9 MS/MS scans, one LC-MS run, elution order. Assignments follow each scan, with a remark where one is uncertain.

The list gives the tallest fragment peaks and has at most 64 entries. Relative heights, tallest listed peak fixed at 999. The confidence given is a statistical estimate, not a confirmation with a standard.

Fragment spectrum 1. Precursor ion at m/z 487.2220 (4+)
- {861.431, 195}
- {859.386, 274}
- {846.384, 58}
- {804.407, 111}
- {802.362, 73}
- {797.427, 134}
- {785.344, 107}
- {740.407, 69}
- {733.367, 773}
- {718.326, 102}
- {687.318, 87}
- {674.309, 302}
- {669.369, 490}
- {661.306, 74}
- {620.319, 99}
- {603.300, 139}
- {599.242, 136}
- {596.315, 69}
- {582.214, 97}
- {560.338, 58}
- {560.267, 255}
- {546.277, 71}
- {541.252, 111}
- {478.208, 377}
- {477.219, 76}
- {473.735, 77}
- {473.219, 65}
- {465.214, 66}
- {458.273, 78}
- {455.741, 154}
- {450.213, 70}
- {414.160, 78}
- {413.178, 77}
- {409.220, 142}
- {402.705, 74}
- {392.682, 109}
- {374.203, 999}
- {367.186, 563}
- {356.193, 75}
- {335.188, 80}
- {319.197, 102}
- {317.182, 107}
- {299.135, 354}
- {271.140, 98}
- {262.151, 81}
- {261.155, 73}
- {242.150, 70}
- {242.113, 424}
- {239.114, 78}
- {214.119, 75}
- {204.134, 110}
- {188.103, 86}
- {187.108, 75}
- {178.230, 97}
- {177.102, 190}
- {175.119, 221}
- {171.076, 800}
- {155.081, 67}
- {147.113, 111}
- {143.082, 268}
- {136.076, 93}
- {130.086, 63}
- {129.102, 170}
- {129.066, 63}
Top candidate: QQTHMLDVM(ox)QDH(cam)FSR [0.30] or QQTHM(ox)LDVMQDH(cam)FSR [0.10] or something else [0.60]
Positional isomers that this scan does not fully resolve.
Peak annotations for the leading candidate: 175.119 y1, 239.114 b2-H2O, 262.151 y2, 409.220 y3, 477.219 b4-H2O, 478.208 b4-NH3, 603.300 y4, 718.326 y5, 846.384 y6

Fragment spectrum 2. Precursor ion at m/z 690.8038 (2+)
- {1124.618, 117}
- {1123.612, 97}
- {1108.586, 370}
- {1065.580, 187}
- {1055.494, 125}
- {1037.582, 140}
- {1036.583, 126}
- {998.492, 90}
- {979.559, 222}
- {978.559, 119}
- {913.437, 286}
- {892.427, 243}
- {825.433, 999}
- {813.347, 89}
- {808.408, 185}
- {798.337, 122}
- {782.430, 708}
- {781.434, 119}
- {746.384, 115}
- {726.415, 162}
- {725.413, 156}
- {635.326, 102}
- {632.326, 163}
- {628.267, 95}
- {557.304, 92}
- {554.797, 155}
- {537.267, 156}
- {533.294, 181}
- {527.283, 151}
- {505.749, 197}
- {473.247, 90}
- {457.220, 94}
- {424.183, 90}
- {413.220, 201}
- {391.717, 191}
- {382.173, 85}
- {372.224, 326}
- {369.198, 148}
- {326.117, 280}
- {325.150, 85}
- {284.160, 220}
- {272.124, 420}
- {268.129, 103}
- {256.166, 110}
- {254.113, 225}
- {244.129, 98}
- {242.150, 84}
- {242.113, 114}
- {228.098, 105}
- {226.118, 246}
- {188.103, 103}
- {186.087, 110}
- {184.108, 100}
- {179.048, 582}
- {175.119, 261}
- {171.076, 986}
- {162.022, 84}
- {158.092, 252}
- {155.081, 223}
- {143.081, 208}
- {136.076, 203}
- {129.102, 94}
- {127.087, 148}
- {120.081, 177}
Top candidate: LQQHQAGEYFC(cam) [0.80] or something else [0.20]
Peak annotations: 120.081 imm F, 136.076 imm Y, 179.048 y1, 242.150 b2, 326.117 y2, 635.326 b5, 892.427 b8, 1055.494 b9

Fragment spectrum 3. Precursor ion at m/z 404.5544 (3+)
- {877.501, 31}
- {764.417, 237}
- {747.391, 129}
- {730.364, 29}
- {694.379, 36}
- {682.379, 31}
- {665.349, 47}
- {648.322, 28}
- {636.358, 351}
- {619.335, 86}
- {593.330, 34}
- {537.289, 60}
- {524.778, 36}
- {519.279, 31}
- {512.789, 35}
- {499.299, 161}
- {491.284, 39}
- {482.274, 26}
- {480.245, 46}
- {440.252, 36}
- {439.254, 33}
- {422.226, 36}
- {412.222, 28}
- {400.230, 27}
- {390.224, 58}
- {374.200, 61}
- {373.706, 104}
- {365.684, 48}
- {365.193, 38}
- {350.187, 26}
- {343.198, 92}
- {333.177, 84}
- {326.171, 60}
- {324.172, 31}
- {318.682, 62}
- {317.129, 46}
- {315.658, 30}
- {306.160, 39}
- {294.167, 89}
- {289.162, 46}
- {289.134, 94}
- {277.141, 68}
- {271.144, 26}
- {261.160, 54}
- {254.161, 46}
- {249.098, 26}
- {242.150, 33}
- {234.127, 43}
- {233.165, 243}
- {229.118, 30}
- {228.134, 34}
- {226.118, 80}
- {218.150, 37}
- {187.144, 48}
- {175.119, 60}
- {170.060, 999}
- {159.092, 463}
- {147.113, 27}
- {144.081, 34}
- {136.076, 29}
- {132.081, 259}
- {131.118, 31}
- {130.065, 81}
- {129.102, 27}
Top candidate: no peptide assigned

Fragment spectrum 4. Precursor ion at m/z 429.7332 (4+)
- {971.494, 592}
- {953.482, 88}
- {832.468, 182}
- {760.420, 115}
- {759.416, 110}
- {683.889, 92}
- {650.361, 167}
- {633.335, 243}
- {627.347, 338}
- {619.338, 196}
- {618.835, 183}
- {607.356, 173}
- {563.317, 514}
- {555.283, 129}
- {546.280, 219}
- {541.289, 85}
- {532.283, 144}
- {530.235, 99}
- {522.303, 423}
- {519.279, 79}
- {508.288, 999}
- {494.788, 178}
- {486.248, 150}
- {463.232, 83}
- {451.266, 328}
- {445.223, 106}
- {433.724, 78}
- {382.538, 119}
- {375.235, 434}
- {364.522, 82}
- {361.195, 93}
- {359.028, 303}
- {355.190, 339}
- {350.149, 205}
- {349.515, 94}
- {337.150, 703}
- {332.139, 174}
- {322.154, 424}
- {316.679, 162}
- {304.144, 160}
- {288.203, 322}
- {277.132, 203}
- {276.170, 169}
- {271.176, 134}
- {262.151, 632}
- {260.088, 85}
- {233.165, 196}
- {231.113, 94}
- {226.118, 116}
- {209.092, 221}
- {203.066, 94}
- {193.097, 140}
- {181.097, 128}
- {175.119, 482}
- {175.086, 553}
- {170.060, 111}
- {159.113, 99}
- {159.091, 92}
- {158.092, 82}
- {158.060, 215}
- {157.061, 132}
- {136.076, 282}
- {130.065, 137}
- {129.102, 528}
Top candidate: W(ox)FLQHRPQVGYIR [0.65] or something else [0.35]
Peak annotations: 136.076 imm Y, 158.092 y1-NH3, 159.091 imm W, 175.086 a1, 175.119 y1, 226.118 internal-PQ, 271.176 y2-NH3, 288.203 y2, 322.154 a2, 332.139 b2-H2O, 350.149 b2, 433.724 b6-H2O^2, 445.223 b3-H2O, 451.266 y3, 463.232 b3, 494.788 y8^2, 508.288 y4, 519.279 internal-QHRP, 546.280 b8-H2O^2, 555.283 b8^2, 563.317 y9^2, 607.356 y5, 618.835 y10-NH3^2, 619.338 y10-NH3^2+i, 627.347 y10^2, 633.335 b10^2, 683.889 y11^2, 832.468 y7

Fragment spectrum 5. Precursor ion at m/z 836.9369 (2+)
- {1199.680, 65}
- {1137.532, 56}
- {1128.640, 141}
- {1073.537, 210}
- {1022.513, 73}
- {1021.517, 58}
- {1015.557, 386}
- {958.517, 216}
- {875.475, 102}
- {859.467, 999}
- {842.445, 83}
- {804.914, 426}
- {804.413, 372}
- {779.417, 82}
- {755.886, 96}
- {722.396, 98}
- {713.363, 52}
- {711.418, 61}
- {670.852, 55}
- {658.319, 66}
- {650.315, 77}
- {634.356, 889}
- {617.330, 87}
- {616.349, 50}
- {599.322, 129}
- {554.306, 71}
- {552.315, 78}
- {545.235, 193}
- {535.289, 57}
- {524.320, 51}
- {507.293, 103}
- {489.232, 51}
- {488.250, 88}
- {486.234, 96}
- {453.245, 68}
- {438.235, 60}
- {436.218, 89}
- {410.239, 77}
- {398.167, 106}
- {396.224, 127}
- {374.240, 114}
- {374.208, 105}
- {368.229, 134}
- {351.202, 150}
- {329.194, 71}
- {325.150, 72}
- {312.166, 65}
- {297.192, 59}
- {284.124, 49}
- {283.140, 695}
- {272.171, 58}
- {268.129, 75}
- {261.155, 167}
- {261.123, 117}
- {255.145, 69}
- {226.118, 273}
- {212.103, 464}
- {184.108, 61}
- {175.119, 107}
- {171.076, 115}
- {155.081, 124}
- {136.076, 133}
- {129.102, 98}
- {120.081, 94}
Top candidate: FN(deam)PNAIGVPQPYLNK [0.80] or FNPN(deam)AIGVPQPYLNK [0.15]
Positional isomers that this scan does not fully resolve.
Peak annotations for the leading candidate: 120.081 imm F, 129.102 y1-H2O, 136.076 imm Y, 261.155 y2, 283.140 internal-PNA, 374.208 internal-PYL, 374.240 y3, 396.224 internal-PNAI, 398.167 internal-N(deam)PNA, 453.245 internal-PNAIG, 486.234 internal-PQPY, 488.250 internal-PYLN, 545.235 b5, 552.315 internal-PNAIGV, 599.322 internal-PQPYL, 617.330 y5-NH3, 634.356 y5, 658.319 b6, 713.363 internal-PQPYLN, 842.445 y7-NH3, 859.467 y7, 1015.557 y9, 1021.517 b10-H2O, 1022.513 b10-H2O+i, 1128.640 y10, 1199.680 y11

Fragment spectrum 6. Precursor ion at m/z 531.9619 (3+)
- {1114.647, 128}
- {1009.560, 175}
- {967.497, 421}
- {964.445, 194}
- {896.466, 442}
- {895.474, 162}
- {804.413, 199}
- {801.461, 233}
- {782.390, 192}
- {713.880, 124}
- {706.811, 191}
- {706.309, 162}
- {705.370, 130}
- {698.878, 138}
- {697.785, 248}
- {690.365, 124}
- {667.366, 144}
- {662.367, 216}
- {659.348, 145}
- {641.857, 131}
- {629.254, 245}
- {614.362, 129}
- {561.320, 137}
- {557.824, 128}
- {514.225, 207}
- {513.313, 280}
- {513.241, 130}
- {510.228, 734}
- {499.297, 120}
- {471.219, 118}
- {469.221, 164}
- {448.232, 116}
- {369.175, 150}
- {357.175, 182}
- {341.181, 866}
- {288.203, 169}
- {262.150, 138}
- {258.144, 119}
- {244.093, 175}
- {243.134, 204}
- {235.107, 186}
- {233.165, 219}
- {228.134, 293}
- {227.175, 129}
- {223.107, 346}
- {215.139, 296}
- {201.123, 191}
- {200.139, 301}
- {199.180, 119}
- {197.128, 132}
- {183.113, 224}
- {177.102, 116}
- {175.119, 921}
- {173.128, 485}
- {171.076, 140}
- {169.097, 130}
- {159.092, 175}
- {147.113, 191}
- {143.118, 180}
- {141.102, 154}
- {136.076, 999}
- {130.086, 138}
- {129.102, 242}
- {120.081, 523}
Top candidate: no peptide assigned

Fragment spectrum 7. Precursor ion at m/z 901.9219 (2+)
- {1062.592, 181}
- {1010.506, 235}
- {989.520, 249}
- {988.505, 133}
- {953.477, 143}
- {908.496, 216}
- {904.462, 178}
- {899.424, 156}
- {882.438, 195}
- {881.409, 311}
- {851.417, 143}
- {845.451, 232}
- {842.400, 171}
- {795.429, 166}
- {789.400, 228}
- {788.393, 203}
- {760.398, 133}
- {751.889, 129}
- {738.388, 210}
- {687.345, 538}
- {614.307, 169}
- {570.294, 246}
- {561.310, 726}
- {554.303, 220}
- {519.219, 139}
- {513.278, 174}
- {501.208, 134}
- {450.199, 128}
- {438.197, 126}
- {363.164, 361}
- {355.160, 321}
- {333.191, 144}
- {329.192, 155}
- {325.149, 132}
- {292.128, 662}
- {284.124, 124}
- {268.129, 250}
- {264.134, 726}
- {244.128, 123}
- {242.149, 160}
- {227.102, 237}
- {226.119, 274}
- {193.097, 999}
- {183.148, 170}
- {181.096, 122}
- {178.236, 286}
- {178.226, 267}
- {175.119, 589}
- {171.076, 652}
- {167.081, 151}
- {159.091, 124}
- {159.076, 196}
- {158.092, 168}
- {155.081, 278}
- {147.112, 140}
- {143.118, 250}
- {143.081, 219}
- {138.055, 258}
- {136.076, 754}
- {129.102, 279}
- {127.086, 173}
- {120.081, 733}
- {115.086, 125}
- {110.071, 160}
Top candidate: GPPGPSGDQGASGPAGPSGPR [0.90]
Peak annotations: 127.086 a2, 155.081 b2, 158.092 y1-NH3, 175.119 y1, 329.192 y3, 513.278 y5, 570.294 y6, 738.388 y8, 882.438 y10, 953.477 y11, 1010.506 y12

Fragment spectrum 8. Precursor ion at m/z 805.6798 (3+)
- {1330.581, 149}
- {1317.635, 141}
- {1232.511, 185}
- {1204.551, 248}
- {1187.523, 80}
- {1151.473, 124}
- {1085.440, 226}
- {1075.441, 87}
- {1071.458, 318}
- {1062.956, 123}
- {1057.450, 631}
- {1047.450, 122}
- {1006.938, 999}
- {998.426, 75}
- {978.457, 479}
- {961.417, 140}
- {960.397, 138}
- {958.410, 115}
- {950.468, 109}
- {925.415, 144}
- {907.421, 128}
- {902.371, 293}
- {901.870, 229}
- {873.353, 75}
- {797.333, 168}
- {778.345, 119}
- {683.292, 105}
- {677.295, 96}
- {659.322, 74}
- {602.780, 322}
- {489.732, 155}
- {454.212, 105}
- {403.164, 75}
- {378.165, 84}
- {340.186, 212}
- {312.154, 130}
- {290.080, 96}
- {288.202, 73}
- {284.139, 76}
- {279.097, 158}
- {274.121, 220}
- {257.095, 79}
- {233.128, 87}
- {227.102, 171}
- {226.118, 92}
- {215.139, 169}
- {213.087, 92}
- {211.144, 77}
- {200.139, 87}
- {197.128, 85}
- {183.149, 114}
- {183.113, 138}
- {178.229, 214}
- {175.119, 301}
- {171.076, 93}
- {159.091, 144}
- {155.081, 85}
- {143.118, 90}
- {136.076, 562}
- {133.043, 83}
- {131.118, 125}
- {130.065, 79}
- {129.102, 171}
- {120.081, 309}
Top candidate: unassigned

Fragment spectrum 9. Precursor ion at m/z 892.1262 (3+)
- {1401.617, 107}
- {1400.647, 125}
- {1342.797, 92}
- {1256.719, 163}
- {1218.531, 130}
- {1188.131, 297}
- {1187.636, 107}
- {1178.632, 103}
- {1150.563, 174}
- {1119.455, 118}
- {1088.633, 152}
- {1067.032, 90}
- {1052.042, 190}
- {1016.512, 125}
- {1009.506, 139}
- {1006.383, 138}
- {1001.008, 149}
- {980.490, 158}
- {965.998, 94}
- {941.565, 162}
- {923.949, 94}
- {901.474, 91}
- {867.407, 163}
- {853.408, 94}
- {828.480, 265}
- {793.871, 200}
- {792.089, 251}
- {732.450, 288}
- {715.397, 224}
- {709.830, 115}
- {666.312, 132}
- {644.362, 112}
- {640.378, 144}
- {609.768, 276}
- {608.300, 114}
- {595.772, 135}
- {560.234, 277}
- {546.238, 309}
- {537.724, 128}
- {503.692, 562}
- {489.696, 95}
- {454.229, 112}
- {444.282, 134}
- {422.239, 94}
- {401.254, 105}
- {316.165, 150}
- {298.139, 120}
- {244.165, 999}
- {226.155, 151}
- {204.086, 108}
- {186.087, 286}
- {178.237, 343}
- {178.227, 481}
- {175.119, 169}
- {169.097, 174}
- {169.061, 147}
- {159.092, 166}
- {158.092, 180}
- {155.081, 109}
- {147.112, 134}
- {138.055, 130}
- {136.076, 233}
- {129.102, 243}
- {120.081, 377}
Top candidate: NADPAELEQIVLSPAFILAAESLPK plus a calcium ion in place of two protons (+37.947 Da), site not determined [0.90]
Peak annotations: 120.081 imm F, 129.102 y1-H2O, 147.112 y1, 158.092 a2, 169.061 b2-NH3, 186.087 b2, 226.155 y2-H2O, 244.165 y2, 316.165 internal-PAF, 444.282 y4, 644.362 y6, 715.397 y7, 792.089 y22^3, 828.480 y8, 941.565 y9, 1006.383 b9, 1088.633 y10, 1119.455 b10, 1178.632 y22-H2O^2, 1187.636 y22^2, 1188.131 y22^2+i, 1218.531 b11, 1256.719 y12, 1401.617 b13-NH3

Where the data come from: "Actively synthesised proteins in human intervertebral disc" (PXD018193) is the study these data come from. Sample organism: Homo sapiens. Recorded for this sample: material: annulus fibrosus; treatment: ex vivo explant culture with heavy arginine and lysine in hypoxia (1% oxygen); time: 7 days; medium: arginine- and lysine-free alpha-MEM with 10% dialysed FBS, Arg6 and Lys4. Proteolysis was carried out with trypsin. Fragment spectra were generated by HCD and measured on Orbitrap Fusion Lumos.